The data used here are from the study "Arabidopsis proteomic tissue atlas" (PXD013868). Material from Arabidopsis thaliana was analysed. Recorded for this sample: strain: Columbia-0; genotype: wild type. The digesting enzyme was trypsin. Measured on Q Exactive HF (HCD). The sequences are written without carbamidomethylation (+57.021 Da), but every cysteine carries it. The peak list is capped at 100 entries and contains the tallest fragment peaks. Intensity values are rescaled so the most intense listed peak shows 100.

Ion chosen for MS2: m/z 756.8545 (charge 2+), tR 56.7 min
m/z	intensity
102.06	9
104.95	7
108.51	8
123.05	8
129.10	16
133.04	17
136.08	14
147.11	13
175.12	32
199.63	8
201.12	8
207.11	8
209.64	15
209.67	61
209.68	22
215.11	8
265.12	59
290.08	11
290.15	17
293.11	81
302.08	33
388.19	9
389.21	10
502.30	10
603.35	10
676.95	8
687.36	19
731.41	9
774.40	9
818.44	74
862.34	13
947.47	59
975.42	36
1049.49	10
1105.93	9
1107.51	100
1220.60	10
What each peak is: {"y9+": 1107.51, "b2+": 293.11, "y7+": 818.44, "y8+": 947.47, "a2+": 265.12, "y1+": 175.12, "y2+": 290.15, "immonium C(cam)": 133.04, "immonium Y": 136.08, "internal CE": 290.08, "y5+": 603.35, "y4+": 502.30, "y10+": 1220.60, "y3+": 389.21, "a1+": 102.06, "y6+": 731.41, "b3-H2O+": 388.19, "internal VD": 215.11}
Candidate: EYICESQTLVDR
Reliability: 0.99
Other contenders: none found
Modified residues: only the fixed ones
Elemental formula: C63H101N17O24S
Precursor mass error: +1.2 ppm
Explained intensity: 64%
Bond coverage: 10 of 11
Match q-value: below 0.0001
Measured neutral mass: 1511.694 Da